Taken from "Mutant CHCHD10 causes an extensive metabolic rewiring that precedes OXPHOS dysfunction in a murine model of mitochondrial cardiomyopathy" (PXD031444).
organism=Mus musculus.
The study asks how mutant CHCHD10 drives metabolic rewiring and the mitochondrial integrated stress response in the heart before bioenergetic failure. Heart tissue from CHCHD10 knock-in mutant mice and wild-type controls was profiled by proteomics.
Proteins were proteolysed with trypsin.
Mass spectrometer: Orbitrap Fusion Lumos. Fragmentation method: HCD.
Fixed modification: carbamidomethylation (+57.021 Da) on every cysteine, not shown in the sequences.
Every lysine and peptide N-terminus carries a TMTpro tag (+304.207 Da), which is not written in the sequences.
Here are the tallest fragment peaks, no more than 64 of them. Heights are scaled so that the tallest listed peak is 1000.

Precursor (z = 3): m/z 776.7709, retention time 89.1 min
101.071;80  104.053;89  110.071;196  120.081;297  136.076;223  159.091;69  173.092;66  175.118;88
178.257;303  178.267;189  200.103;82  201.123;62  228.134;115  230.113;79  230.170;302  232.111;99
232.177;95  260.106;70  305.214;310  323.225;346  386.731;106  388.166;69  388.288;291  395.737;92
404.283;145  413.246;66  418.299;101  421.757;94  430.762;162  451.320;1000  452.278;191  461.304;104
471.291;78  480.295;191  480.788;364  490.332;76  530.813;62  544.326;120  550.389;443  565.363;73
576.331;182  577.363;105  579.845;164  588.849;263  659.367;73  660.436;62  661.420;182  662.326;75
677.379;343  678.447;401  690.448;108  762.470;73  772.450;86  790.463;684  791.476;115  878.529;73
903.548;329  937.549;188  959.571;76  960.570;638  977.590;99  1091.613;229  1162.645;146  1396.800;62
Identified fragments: 451.320 [y1 +K], 550.389 [y2 +V], 678.447 [y3 +Q], 937.549 [y5 +CV], 404.283 [b1 +V], 461.304 [b2 +G], 576.331 [b3 +D], 677.379 [b4 +T], 790.463 [b5 +L], 903.548 [b6 +L], 960.570 [b7 +G], 1091.613 [b8 +M], 1162.645 [b9 +A], 660.436 [y3-H2O], 661.420 [y3-NH3], 659.367 [b4-H2O], 772.450 [b5-H2O], 762.470 [a5], 173.092 [int. AT], 228.134 [int. VQ], 230.113 [int. TQ], 232.111 [int. CV-CO], 260.106 [int. CV], 388.166 [int. QCV], 101.071 [immonium Q], 104.053 [immonium M], 305.214 [cleaved tag]
Peptide matches: {"VGDTLLGMATQCVQVK": "99%"}
PTMs: only the fixed ones | Calculated mass: 2327.2838 Da | Matched intensity: 53% | Observed mass: 2327.291 Da | Order not fixed by the main ion series: T10-Q11, C12-V13